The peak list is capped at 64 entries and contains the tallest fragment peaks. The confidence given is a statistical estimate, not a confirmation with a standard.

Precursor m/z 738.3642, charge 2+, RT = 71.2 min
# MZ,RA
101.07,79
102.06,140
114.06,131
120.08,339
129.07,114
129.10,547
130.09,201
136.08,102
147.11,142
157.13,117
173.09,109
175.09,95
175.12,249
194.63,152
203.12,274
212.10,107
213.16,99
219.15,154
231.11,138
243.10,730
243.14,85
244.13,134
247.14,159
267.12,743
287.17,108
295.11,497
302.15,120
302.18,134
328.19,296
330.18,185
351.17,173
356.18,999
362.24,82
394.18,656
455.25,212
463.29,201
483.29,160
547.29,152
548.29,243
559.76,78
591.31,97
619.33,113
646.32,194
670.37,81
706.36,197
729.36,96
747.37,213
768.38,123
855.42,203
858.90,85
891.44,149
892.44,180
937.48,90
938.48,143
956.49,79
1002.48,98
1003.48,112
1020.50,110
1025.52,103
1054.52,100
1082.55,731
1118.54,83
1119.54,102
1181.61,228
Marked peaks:
y1 147.11
y3 362.24
y4 463.29
y6 768.38
y7 855.42
y9 1025.52
y10 1082.55
y11 1181.61
y11++ 591.31
b2 295.11
b3 394.18
y1-H2O 129.10
y1-NH3 130.09
b2-CH4SO 231.11
b3-CH4SO 330.18
a2 267.12
precursor-H2O++ 729.36
immonium F 120.08
Candidate: M[+15.9949]FVGGLSW[+3.9949]DTSKK (confidence 0.90)
Formula: C65H102N16O21S
Monoisotopic mass: 1474.7126 Da
Matched intensity: 40%
Observed mass: 1474.714 Da
Order not fixed by the main ion series: M1-F2, G5-L6, W8-D9, S11-K12

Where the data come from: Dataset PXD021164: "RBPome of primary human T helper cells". The sample comes from Homo sapiens. The sample: material: CD4+ T helper cells (TH0 culture); treatment: UV crosslinking; extract: oligo-dT RNA interactome capture eluate, RNase treated. The enzyme used for digestion was trypsin. Measured on Q Exactive HF (HCD).